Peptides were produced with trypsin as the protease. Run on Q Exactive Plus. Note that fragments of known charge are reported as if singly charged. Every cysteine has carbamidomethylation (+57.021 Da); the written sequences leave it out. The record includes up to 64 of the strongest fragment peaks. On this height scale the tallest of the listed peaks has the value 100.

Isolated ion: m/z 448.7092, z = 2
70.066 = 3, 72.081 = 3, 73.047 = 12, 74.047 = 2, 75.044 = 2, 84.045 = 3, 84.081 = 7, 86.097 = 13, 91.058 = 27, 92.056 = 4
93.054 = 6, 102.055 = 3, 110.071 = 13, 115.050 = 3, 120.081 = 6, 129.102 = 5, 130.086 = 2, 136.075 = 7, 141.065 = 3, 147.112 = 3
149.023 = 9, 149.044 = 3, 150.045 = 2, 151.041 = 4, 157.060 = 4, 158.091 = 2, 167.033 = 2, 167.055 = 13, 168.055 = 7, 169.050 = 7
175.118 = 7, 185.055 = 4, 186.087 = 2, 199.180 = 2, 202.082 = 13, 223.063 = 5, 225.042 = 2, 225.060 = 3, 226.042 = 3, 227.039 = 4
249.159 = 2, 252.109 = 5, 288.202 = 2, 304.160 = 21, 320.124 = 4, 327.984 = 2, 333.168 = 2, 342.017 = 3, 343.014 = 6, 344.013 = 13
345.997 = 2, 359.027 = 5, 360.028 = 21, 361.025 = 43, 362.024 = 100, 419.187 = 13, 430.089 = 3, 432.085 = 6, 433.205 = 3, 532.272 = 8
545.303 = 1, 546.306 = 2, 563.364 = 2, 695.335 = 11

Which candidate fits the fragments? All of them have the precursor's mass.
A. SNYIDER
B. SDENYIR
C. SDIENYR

The peptide is SNYIDER (A). b and y ions matched in the spectrum: 6 for A, 2 for B and 1 for C.

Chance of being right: 99%
Annotated peaks: 84.045 Imm-E-H2O, 86.097 Imm-L/I, 102.055 Imm-E, 136.075 Imm-Y, 158.091 y1-NH3, 175.118 y1, 185.055 b2-NH3, 202.082 b2, 304.160 y2, 419.187 y3, 532.272 y4, 695.335 y5